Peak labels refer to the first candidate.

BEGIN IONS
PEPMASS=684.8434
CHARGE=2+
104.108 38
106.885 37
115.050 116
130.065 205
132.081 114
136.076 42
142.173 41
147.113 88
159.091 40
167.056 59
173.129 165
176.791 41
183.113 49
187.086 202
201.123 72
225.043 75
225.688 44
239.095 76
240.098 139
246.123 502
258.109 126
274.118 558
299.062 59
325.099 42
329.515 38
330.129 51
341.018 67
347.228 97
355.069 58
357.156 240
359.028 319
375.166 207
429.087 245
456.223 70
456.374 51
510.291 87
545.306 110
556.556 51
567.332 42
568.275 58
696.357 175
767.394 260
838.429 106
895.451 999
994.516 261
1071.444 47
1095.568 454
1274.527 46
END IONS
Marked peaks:
147.113 y1+ +K
347.228 y3+ +TV
510.291 y4+ +Y
696.357 y6+ +GE
767.394 y7+ +A
838.429 y8+ +A
895.451 y9+ +G
994.516 y10+ +V
1095.568 y11+ +T
274.118 b2+ +SW
375.166 b3+ +T
357.156 b3-H2O+
456.223 b4-H2O+
246.123 a2+
173.129 internal TV-CO
183.113 internal TV-H2O
201.123 internal TV
240.098 internal AGE-H2O
258.109 internal AGE
136.076 Imm-Y
159.091 Imm-W
Call: SWTVGAAGEYTVK (0.99)
Modified residues: none
Precursor mass error: +0.1 ppm
Backbone bonds with an ion: 9 of 12
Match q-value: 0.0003
From protein: Uncharacterized protein (NVIE_021780, A0A060HLV5)
Protein positions: 492-504
Observed mass: 1367.672 Da

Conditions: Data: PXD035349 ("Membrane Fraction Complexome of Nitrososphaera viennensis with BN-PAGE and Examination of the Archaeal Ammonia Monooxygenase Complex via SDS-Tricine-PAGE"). Sample species: Nitrososphaera viennensis EN76. Sample conditions: strain: EN76; material: membrane fraction; medium: freshwater medium with ammonium chloride and pyruvate; setting: continuous bioreactor culture; extract: n-dodecyl-beta-D-maltoside solubilised membrane proteins, gel bands. For digestion, trypsin was used. The peptides were measured on Q Exactive HF. Peaks come from MaxQuant's processed lists, in which most multiply charged fragments are given as 1+.